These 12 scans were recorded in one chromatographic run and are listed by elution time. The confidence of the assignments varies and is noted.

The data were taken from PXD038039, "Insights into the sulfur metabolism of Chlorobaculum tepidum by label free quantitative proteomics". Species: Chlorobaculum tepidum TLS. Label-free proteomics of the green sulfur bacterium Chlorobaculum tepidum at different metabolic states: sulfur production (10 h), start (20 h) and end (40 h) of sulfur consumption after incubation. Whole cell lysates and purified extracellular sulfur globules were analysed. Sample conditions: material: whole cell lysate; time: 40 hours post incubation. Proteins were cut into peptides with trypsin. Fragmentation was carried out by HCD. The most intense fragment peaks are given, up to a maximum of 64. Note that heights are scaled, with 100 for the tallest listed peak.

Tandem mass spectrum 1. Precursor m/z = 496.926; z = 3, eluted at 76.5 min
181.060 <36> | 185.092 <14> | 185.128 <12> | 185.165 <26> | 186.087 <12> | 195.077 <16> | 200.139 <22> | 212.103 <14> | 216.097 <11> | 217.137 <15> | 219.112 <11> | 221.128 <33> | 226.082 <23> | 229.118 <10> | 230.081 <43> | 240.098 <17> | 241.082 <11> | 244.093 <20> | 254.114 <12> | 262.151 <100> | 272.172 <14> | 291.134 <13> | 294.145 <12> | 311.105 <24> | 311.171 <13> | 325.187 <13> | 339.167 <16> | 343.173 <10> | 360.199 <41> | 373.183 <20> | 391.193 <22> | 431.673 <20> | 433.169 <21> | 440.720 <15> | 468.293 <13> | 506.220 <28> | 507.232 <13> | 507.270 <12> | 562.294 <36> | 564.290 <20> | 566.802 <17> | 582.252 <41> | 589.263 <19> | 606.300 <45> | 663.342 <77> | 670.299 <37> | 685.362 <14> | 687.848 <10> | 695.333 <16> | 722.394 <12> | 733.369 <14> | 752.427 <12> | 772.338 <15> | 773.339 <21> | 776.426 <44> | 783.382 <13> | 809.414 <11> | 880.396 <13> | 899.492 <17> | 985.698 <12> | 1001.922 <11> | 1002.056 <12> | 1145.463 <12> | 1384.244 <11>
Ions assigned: 262.151 y2 +SR | 562.294 y5 +GKD | 663.342 y6 +T | 776.426 y7 +L | 566.802 y10^2+ +ENI | 240.098 b2-18 | 241.082 b2-17 | 339.167 b3-18 | 582.252 b5-18 | 695.333 b6-18
Best candidate: QEVENILTGKDSR (90%)
Mods: none | Monoisotopic mass: 1487.7580 Da | Backbone bonds with an ion: 5 of 12 | Protein match: Phospho-2-dehydro-3-deoxyheptonate aldolase (aroF, Q8KDR4) | Protein's organism: Chlorobaculum tepidum | Precursor neutral mass: 1487.756 Da | Residues the ladder does not order: Q1-V3, E4-I6, G9-D11, S12-R13

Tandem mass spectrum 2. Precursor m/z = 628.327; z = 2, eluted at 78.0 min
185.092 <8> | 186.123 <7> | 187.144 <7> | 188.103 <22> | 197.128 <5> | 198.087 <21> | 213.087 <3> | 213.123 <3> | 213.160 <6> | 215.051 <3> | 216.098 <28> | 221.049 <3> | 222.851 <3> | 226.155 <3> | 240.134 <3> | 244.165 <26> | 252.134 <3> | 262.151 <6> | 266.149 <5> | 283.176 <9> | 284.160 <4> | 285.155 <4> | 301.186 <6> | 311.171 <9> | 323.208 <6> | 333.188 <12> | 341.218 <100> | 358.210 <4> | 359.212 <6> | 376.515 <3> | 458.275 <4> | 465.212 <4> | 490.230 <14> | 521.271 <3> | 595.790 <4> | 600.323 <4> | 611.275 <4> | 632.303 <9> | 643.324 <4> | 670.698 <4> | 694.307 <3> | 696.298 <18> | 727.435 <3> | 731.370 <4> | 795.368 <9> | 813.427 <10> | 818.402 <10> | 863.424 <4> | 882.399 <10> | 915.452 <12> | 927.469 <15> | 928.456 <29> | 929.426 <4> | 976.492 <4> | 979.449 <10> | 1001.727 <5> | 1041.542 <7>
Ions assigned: 244.165 y2 +PK | 341.218 y3 +P | 643.324 y6 +NGM | 813.427 y8 +GL | 927.469 y9 +N | 216.098 b2 +NT | 226.155 y2-18 | 323.208 y3-18 | 198.087 b2-18 | 311.171 b3-18 | 188.103 a2 | 301.186 a3 | 285.155 int. ING
Best candidate: NTINGLNGMPPK (99%)
Mods: none | Monoisotopic mass: 1254.6391 Da | Backbone bonds with an ion: 6 of 11 | Protein match: Cytochrome c-555, membrane-bound (CT0073, Q8KG95) | Protein's organism: Chlorobaculum tepidum | Precursor neutral mass: 1254.639 Da | Residues the ladder does not order: N1-T2, G5-L6, N7-M9, P11-K12
Probably co-isolated: AGFPSVSAM[+15.9949]ESR (2+, m/z 627.79): 262.151 y2 | 696.298 y6 | 795.368 y7 | 882.399 y8 | 979.449 y9

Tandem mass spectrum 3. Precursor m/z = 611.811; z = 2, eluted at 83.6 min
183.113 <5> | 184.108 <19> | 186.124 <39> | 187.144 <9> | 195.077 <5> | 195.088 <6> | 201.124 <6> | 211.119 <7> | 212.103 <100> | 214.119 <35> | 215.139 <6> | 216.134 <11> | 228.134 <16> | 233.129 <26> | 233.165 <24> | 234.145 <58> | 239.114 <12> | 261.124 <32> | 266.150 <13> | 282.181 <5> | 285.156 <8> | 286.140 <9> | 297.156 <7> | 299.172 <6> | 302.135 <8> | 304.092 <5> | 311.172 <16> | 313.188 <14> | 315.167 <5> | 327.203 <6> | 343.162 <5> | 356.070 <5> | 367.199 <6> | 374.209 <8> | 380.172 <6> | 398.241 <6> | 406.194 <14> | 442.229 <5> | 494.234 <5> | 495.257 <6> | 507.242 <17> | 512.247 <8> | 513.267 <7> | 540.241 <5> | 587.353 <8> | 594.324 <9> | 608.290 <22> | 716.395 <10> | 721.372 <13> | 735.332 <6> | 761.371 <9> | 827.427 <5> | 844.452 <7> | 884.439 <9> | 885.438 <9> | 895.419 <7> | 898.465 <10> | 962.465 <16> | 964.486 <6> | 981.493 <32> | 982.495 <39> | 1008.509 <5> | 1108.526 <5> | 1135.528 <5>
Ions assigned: 962.465 b9 | 898.465 y9-64 | 233.165 a2
Best candidate: FIGPSAEM[+15.9949]INK (60%)
Precursor neutral mass: 1221.607 Da

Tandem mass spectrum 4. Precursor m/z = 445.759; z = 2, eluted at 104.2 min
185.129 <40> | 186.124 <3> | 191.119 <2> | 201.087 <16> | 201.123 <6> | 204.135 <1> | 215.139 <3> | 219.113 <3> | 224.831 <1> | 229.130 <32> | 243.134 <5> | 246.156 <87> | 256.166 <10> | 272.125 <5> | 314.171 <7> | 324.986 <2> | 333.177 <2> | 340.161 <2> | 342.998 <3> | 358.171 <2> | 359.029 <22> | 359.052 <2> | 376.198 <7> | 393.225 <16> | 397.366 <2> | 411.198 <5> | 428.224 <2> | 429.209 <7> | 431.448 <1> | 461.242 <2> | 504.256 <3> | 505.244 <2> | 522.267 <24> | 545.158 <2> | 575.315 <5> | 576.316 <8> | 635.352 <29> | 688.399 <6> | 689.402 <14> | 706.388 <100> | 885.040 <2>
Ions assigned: 246.156 y2 +AR | 393.225 y3 +F | 522.267 y4 +E | 635.352 y5 +L | 706.388 y6 +A | 185.129 b2 +AI | 256.166 b3 +A | 229.130 y2-17 | 376.198 y3-17 | 504.256 y4-18 | 505.244 y4-17 | 191.119 int. FA-28 | 215.139 int. LE-28 | 219.113 int. FA | 243.134 int. LE | 314.171 int. ALE | 461.242 int. ALEF
Best candidate: AIALEFAR (99%)
Mods: none | Monoisotopic mass: 889.5022 Da | Backbone bonds with an ion: 5 of 7 | Protein match: Sepiapterin reductase (CT0609, Q8KES3) | Protein's organism: Chlorobaculum tepidum | Precursor neutral mass: 889.503 Da | Residues the ladder does not order: A1-I2, A7-R8

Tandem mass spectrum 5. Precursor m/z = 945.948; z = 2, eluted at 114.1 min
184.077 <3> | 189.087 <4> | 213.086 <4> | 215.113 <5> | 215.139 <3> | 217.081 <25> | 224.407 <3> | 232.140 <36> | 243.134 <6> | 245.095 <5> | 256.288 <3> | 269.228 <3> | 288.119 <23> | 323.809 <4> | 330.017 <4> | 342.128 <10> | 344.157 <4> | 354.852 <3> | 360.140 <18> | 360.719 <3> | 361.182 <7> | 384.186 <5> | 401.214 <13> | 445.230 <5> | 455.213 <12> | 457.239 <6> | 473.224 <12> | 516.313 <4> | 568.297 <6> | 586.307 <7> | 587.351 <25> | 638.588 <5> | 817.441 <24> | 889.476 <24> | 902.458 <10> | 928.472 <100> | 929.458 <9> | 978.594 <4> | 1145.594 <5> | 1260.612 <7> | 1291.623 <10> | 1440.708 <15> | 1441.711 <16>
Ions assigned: 516.313 y4 | 889.476 y7 +PFE | 1145.594 y9 +QQ | 1260.612 y10 +D | 217.081 b2 +SE | 288.119 b3 +A | 1440.708 y12-64 | 189.087 a2 | 1441.711 y12-64 13C
Best candidate: SEAVPM[+15.9949]DQQPFELVER (90%)
Mods: oxidation on M6 | Monoisotopic mass: 1889.8829 Da | Backbone bonds with an ion: 6 of 15 | Protein match: S-adenosylmethionine synthase, archaeal-type (CT0540, Q8KEZ2) | Protein's organism: Chlorobaculum tepidum | Precursor neutral mass: 1889.881 Da | Residues the ladder does not order: S1-E2, V4-M6, P10-E12, L13-R16

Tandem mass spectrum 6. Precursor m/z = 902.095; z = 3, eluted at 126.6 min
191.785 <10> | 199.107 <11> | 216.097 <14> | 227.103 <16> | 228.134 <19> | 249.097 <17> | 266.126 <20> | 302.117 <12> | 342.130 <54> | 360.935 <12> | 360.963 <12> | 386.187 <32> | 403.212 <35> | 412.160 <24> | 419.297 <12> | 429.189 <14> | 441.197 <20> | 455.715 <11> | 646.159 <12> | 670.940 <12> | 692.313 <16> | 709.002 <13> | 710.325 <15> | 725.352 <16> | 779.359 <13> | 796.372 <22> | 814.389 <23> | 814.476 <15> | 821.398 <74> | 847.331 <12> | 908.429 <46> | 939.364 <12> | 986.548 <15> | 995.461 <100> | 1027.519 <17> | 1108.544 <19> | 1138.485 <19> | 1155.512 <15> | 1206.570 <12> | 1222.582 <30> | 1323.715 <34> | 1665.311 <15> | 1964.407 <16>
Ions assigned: 403.212 y3 +PMR | 821.398 y7 | 908.429 y8 +S | 995.461 y9 +S | 1108.544 y10 +L | 1222.582 y11 +N | 266.126 b2 +QH | 429.189 b3 +Y | 814.389 b7 | 1155.512 b10 +PED | 692.313 b12^2+ +VE | 386.187 y3-17 | 249.097 b2-17 | 412.160 b3-17 | 710.325 b6-17 | 796.372 b7-18 | 1138.485 b10-17 | 199.107 int. PT | 227.103 int. PE | 228.134 int. IN | 342.130 int. PED | 441.197 int. PEDV
Best candidate: QHYINASPEDVEVNLSSPTGYPMR (90%)
Mods: none | Monoisotopic mass: 2703.2599 Da | Backbone bonds with an ion: 11 of 23 | Protein match: Uncharacterized protein (CT0398, Q8KFC9) | Protein's organism: Chlorobaculum tepidum | Precursor neutral mass: 2703.263 Da | Residues the ladder does not order: Q1-H2, I4-S7, P8-D10, V11-E12, P18-Y21, P22-R24

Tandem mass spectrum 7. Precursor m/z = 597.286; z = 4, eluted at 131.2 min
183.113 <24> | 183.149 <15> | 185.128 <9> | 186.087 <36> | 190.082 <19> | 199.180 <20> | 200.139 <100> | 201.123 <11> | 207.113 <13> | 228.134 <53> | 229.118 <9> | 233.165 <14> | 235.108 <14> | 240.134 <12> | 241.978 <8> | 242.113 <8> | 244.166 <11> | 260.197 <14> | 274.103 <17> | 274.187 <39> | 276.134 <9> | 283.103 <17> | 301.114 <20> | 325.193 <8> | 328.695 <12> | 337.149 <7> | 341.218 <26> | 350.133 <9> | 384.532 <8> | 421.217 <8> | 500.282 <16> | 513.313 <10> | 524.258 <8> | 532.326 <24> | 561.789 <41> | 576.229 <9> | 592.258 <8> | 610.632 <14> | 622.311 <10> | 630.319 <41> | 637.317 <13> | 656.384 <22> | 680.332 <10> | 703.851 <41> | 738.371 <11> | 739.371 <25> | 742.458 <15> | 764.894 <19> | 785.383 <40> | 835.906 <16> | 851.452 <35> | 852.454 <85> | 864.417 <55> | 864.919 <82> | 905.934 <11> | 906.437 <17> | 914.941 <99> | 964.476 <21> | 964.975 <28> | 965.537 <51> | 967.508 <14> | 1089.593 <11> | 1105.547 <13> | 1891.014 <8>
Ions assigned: 274.187 y2 +VR | 500.282 y4 +PE | 656.384 y5 +R | 328.695 y5^2+ | 561.789 y9^2+ | 630.319 y10^2+ +H | 703.851 y11^2+ +F | 785.383 y12^2+ +Y | 835.906 y13^2+ +T | 864.417 y14^2+ +G | 914.941 y15^2+ +T | 964.476 y16^2+ +V | 274.103 b3 +SAD | 1105.547 y9-17 | 905.934 y15-18^2+ | 301.114 int. DGQ | 864.919 y14^2+ 13C | 906.437 y15-18^2+ 13C | 964.975 y16^2+ 13C
Best candidate: SADGQVTGTYFHGFFDRPEVR (99%)
Mods: none | Monoisotopic mass: 2385.1138 Da | Backbone bonds with an ion: 12 of 20 | Protein match: Cobyric acid synthase (cobQ, Q8KDV6) | Protein's organism: Chlorobaculum tepidum | Precursor neutral mass: 2385.115 Da | Residues the ladder does not order: S1-D3, G4-Q5, G13-D16, P18-E19, V20-R21

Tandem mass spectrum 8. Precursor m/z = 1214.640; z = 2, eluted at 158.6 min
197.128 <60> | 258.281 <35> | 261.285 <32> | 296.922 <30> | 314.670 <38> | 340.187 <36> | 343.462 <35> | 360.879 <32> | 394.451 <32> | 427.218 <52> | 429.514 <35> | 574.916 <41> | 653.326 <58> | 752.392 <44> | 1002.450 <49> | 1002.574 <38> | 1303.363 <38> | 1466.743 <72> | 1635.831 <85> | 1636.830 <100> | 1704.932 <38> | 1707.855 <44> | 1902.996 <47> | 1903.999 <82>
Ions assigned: 653.326 y5 | 752.392 y6 +V | 1635.831 y15 | 1902.996 y18 +PVA | 197.128 b2 +VP | 340.187 int. PLE | 427.218 int. PLES | 1636.830 y15 13C | 1903.999 y18 13C
Best candidate: VPLESPVAGLNGSENLVVFTTER (60%)
Precursor neutral mass: 2427.265 Da

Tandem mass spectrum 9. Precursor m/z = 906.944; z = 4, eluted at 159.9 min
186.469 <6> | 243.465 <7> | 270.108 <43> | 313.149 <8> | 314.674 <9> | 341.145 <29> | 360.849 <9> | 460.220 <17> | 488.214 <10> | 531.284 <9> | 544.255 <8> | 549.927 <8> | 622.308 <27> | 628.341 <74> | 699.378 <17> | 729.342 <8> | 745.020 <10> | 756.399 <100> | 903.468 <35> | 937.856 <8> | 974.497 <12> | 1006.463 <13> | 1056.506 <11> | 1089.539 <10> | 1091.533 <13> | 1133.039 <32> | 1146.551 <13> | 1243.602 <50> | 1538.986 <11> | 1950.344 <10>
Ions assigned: 531.284 y4 | 628.341 y5 +P | 314.674 y5^2+ | 699.378 y6 +A | 756.399 y7 +G | 903.468 y8 +F | 974.497 y9 +A | 1089.539 y10 +D | 1146.551 y11 +G | 1243.602 y12 +P | 622.308 y12^2+ | 1006.463 b17^2+ | 1091.533 b19^2+ +VA | 729.342 b7-64 | 1133.039 b20-18^2+ | 270.108 int. PGD | 341.145 int. PEN | 488.214 int. PGDAF
Best candidate: VM[+15.9949]KDSTDVAEYLLTEHYVATVPGDAFGAPENLR (90%)
Mods: oxidation on M2 | Monoisotopic mass: 3623.7454 Da | Backbone bonds with an ion: 11 of 32 | Protein match: Aspartate/prephenate aminotransferase (CT0966, Q8KDS8) | Protein's organism: Chlorobaculum tepidum | Precursor neutral mass: 3623.747 Da | Residues the ladder does not order: V1-Y17, V18-A19, T20-V21, E30-R33

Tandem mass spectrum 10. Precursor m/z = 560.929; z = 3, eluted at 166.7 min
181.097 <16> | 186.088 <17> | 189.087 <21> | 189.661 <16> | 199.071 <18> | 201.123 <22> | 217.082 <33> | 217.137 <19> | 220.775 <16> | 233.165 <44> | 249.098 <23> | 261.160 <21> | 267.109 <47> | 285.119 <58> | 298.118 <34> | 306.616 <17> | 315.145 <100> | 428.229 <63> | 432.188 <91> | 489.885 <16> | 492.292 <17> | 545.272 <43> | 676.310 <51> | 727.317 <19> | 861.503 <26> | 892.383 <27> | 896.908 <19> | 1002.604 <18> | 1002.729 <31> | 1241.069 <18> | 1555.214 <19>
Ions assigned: 285.119 y2 +EH | 432.188 y3 +F | 545.272 y4 +L | 676.310 y5 +M | 892.383 y7 +SE | 315.145 b2 +WQ | 428.229 b3 +L | 267.109 y2-18 | 298.118 b2-17 | 189.087 int. SE-28 | 199.071 int. SE-18 | 217.082 int. SE | 233.165 int. LF-28 | 261.160 int. LF
Best candidate: WQLPTYSEMLFEH (99%)
Mods: none | Monoisotopic mass: 1679.7654 Da | Backbone bonds with an ion: 7 of 12 | Protein match: Glutamine synthetase (glnA, Q8KCK4) | Protein's organism: Chlorobaculum tepidum | Precursor neutral mass: 1679.765 Da | Residues the ladder does not order: W1-Q2, P4-Y6, S7-E8, E12-H13

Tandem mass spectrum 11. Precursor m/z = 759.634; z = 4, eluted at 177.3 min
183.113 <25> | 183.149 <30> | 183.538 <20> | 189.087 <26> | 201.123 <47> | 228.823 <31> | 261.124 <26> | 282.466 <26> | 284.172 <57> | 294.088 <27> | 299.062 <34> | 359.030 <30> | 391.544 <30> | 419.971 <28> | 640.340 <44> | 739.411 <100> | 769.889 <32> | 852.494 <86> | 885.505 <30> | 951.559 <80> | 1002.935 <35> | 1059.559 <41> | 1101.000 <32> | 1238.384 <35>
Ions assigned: 284.172 y2 +HK | 640.340 y5 +NEL | 739.411 y6 +V | 852.494 y7 +L | 951.559 y8 +V | 201.123 b2 +VT | 183.113 b2-18
Best candidate: VTEDTEQLKFNTAISEM[+15.9949]MVLVNELHK (40%); or VTEDTEQLKFNTAISEMM[+15.9949]VLVNELHK (20%)
The peaks do not settle the modification site.
Precursor neutral mass: 3034.507 Da

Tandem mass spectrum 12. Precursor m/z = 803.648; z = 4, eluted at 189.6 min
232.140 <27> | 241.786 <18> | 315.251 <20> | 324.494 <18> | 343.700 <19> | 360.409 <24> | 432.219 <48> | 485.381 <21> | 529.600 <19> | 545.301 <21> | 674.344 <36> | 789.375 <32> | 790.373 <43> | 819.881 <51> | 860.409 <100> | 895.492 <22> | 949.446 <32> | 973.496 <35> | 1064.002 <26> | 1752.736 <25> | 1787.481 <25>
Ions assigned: 232.140 y2 +GR | 432.219 y4 +AE | 545.301 y5 +L | 674.344 y6 +E | 789.375 y7 +D | 860.409 y8 +A | 973.496 y9 +L
Best candidate: VEPAVYHMNEGHSAFLTLELLADELAEGR (90%)
Mods: none | Monoisotopic mass: 3210.5656 Da | Backbone bonds with an ion: 7 of 28 | Protein match: Glycogen phosphorylase family protein (CT1596, Q8KC30) | Protein's organism: Chlorobaculum tepidum | Precursor neutral mass: 3210.563 Da | Residues the ladder does not order: V1-L20, A26-E27, G28-R29